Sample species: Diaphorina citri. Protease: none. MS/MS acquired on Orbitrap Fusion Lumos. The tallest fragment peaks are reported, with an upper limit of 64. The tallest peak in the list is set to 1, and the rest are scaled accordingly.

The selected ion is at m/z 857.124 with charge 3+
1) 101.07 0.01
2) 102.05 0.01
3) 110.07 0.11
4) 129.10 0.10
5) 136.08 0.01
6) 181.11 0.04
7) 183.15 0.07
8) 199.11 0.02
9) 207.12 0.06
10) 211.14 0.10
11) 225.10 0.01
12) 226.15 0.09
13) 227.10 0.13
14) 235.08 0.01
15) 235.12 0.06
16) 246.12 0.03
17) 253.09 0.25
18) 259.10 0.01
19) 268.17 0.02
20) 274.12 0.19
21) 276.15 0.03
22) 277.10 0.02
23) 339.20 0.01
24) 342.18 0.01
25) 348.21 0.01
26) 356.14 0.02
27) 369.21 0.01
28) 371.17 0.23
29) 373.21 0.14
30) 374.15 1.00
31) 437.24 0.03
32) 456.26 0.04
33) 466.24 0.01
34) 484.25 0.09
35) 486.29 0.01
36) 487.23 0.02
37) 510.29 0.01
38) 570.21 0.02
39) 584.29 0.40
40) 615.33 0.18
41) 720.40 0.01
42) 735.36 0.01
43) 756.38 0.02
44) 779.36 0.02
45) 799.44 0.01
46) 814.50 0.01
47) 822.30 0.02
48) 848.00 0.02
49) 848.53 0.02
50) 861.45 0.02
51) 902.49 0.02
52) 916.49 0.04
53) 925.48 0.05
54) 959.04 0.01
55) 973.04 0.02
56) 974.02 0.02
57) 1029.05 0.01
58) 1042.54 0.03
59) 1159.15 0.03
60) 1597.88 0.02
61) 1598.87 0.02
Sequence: HDPNENDLPIRPIPIQPHIPKE
Estimated probability: 90%
Other candidates: none in contention
Theoretical neutral mass: 2568.3449 Da | Bonds covered: 9 of 21 | Species: Diaphorina citri | Measured neutral mass: 2568.350 Da | Residues the ladder does not order: H1-D2, P3-D7, L8-I13, P14-I15, K21-E22
Fragment matches:
1) 101.07 0.01 (imm(Q))
2) 102.05 0.01 (imm(E))
3) 110.07 0.11 (imm(H))
4) 129.10 0.10 (?)
5) 136.08 0.01 (?)
6) 181.11 0.04 (?)
7) 183.15 0.07 (?)
8) 199.11 0.02 (?)
9) 207.12 0.06 (?)
10) 211.14 0.10 (?)
11) 225.10 0.01 (a2)
12) 226.15 0.09 (?)
13) 227.10 0.13 (?)
14) 235.08 0.01 (b2-H2O)
15) 235.12 0.06 (?)
16) 246.12 0.03 (?)
17) 253.09 0.25 (b2)
18) 259.10 0.01 (?)
19) 268.17 0.02 (?)
20) 274.12 0.19 (?)
21) 276.15 0.03 (y2)
22) 277.10 0.02 (?)
23) 339.20 0.01 (?)
24) 342.18 0.01 (?)
25) 348.21 0.01 (?)
26) 356.14 0.02 (?)
27) 369.21 0.01 (?)
28) 371.17 0.23 (?)
29) 373.21 0.14 (y3)
30) 374.15 1.00 (?)
31) 437.24 0.03 (?)
32) 456.26 0.04 (?)
33) 466.24 0.01 (?)
34) 484.25 0.09 (?)
35) 486.29 0.01 (y4)
36) 487.23 0.02 (?)
37) 510.29 0.01 (?)
38) 570.21 0.02 (?)
39) 584.29 0.40 (?)
40) 615.33 0.18 (?)
41) 720.40 0.01 (y6)
42) 735.36 0.01 (?)
43) 756.38 0.02 (b13^2)
44) 779.36 0.02 (?)
45) 799.44 0.01 (?)
46) 814.50 0.01 (?)
47) 822.30 0.02 (b7)
48) 848.00 0.02 (?)
49) 848.53 0.02 (?)
50) 861.45 0.02 (b15^2)
51) 902.49 0.02 (?)
52) 916.49 0.04 (b16-H2O^2)
53) 925.48 0.05 (b16^2)
54) 959.04 0.01 (?)
55) 973.04 0.02 (?)
56) 974.02 0.02 (b17^2)
57) 1029.05 0.01 (?)
58) 1042.54 0.03 (b18^2)
59) 1159.15 0.03 (y20^2)
60) 1597.88 0.02 (?)
61) 1598.87 0.02 (?)